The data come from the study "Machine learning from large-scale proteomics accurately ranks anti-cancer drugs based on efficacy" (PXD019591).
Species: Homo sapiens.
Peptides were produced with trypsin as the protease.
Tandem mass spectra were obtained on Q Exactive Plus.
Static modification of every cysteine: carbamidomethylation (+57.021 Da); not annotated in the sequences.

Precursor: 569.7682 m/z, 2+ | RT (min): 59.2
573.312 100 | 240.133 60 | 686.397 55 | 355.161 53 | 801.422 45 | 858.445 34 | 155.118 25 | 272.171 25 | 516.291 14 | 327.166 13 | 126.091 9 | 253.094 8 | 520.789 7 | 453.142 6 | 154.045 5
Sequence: S[Phospho]LGDLGPFPR - 99%
Modified residues: phosphorylation on S1
Molecular formula: C48H76N13O17P
Calculated monoisotopic mass: 1137.5220 Da
Precursor error: -0.1 ppm
Intensity explained: 86%
Cleavages seen: 6 of 9
Source protein: Uncharacterized protein C6orf141 (C6orf141, Q5SZD1)
Protein positions: 25-34
Order taken from the database: S1-L2, P7-F8, P9-R10
Fragment ions:
573.312 y5
240.133 b3-H3PO4
686.397 y6
355.161 b4-H3PO4
801.422 y7
858.445 y8
272.171 y2
516.291 y4
253.094 a2